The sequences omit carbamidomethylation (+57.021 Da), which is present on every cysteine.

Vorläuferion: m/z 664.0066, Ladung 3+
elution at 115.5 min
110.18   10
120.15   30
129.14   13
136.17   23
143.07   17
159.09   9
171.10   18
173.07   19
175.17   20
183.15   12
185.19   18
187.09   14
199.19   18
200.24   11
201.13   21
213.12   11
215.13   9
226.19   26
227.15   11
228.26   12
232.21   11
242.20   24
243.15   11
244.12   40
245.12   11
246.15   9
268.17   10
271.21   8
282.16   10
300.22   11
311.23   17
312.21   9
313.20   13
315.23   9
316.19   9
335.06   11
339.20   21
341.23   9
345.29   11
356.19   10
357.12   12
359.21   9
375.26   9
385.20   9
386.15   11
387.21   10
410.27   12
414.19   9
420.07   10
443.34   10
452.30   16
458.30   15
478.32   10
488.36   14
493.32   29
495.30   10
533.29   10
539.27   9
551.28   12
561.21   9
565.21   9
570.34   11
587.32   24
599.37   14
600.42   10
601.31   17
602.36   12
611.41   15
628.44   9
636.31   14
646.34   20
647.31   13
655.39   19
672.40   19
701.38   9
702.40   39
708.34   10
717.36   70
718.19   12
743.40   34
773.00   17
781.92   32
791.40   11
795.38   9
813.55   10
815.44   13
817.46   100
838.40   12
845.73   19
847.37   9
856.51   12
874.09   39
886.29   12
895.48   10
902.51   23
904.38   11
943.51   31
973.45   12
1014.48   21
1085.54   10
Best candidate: ENIAEPDILASLDELIGR with a sodium ion in place of a proton (+21.982 Da) (unlocalised)
Confidence: 90%
Matched peaks: 175.17 = y1, 232.21 = y2, 244.12 = b2, 339.20 = b3-18, 345.29 = y3, 357.12 = b3, 458.30 = y4, 539.27 = b5-18, 570.34 = y5-17, 587.32 = y5, 702.40 = y6, 717.36 = y13(2+), 781.92 = y14(2+), 791.40 = b7, 815.44 = y7, 817.46 = y15(2+), 874.09 = y16(2+), 902.51 = y8, 904.38 = b8

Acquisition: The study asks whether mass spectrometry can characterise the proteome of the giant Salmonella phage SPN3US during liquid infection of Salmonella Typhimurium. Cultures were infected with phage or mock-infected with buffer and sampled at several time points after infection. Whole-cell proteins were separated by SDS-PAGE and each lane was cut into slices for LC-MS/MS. Digestion protease: trypsin. Spectra were acquired on Orbitrap Fusion Lumos. Fragment tolerance: 0.5 m/z.